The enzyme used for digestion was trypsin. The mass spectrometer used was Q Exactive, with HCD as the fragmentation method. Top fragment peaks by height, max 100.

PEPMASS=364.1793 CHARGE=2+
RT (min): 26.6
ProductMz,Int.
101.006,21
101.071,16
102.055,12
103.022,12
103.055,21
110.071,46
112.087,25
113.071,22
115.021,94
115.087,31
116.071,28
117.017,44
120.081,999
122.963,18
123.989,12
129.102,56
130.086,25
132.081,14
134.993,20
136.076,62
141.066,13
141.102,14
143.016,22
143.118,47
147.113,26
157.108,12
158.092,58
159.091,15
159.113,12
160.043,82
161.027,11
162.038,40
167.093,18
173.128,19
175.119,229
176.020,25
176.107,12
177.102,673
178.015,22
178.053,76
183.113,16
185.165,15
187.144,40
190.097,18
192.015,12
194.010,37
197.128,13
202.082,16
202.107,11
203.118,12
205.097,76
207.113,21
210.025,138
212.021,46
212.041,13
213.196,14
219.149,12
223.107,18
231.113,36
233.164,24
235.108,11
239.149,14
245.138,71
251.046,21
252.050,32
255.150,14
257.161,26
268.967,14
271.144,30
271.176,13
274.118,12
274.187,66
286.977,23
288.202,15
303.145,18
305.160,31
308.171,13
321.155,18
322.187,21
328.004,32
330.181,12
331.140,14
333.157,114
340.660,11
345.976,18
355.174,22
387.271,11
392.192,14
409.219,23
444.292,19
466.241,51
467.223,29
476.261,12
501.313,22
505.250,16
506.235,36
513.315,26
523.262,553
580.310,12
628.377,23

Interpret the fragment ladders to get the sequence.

Precursor (2+) at m/z 364.1793: neutral mass 726.344 Da.

y ions, from the C-terminus, starting at water plus a proton (19.018):
y1 175.119: +156.101 = R
y2 322.187: +147.068 = F
y3 409.219: +87.032 = S
y4 466.241: +57.022 = G
y5 523.262: +57.021 = G
Step from the final y ion to the whole peptide (MH+): 204.09 = tentatively F + G, order unknown

That gives [204.09]GGSFR; these steps do not settle the rest.

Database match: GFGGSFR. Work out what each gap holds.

GF weighs 204.090, for the gap of 204.09.
Whole peptide: calculated 726.345 Da, measured 726.344.

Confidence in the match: firm
Peak labels:
* 175.119 = y1
* 322.187 = y2
* 409.219 = y3
* 466.241 = y4
* 523.262 = y5
* 205.097 = b2
* 157.108 = y1-H2O
* 158.092 = y1-NH3
* 305.160 = y2-NH3
* 392.192 = y3-NH3
* 505.250 = y5-H2O
* 506.235 = y5-NH3
* 177.102 = a2
* 355.174 = parent-H2O++
* 202.082 = GGS internal
* 207.113 = SF-CO internal
* 235.108 = SF internal
* 112.087 = R-NH3 immonium
* 120.081 = F immonium